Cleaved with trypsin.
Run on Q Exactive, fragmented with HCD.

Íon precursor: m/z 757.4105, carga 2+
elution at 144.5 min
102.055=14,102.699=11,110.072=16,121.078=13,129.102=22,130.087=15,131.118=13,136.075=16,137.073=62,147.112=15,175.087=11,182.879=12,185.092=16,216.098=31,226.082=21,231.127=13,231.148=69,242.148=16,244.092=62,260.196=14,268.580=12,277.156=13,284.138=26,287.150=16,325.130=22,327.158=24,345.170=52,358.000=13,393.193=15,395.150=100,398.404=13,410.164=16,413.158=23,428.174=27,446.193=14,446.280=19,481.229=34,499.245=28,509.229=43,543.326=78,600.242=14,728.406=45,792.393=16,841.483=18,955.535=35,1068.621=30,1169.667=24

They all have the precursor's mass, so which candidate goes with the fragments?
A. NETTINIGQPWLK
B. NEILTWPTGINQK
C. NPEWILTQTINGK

NETTINIGQPWLK, candidate A. Number of matched b and y ions: 11 for A, 2 for B and 1 for C.

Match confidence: strong
Peak labels: 543.326 y4, 244.092 b2, 728.406 y6, 955.535 y8, 216.098 a2, 1068.621 y9, 428.174 b4-H2O, 1169.667 y10, 129.102 y1-H2O, 226.082 b2-H2O, 446.280 y3, 841.483 y7, 147.112 y1, 130.087 y1-NH3, 260.196 y2, 446.193 b4, 102.055 immonium E